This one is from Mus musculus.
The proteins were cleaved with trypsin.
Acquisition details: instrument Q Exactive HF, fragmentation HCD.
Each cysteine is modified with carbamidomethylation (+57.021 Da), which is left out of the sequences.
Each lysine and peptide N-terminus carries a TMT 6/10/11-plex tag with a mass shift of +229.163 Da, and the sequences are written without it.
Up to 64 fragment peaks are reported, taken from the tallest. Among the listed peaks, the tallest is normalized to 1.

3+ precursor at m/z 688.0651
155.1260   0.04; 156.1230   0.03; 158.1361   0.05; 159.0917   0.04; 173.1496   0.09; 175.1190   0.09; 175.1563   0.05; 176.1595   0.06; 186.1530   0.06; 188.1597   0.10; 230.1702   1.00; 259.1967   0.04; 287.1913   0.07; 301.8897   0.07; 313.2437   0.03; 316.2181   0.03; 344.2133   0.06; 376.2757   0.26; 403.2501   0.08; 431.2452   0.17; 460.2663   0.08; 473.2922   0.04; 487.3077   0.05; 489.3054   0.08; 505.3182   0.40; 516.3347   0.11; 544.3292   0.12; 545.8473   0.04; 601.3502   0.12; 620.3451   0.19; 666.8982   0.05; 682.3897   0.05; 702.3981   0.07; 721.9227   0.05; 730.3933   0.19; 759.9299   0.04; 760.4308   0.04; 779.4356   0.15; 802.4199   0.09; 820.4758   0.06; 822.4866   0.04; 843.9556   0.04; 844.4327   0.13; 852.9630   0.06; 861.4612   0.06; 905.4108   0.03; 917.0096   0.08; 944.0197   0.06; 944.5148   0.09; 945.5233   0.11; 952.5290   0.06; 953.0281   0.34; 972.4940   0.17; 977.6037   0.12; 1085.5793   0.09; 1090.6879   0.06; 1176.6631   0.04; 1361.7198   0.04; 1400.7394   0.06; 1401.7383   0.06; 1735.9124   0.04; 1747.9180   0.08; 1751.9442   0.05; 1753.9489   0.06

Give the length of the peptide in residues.
Length: 13 residues.

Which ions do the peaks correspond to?
230.1702: cleaved tag
259.1967: a1
287.1913: b1
316.2181: a2
344.2133: b2
376.2757: y1
403.2501: a3
431.2452: b3
473.2922: int KD
487.3077: y2-H2O
489.3054: y4^2
505.3182: y2
516.3347: a4
544.3292: b4
545.8473: y5^2
601.3502: b5
620.3451: y3
666.8982: y7^2
682.3897: precursor-NH3^3
702.3981: a6
721.9227: b10^2
730.3933: b6
759.9299: y9^2
760.4308: y9^2+i
779.4356: b11^2
843.9556: b12^2
844.4327: b7
972.4940: b8
977.6037: y4
1085.5793: b9
1090.6879: y5

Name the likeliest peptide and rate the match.
1) GGSLGENQIKDEK (confident, 99%)

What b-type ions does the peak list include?
b1, b2, b3, b4, b5, b6, b7, b8, b9, b10, b11 and b12.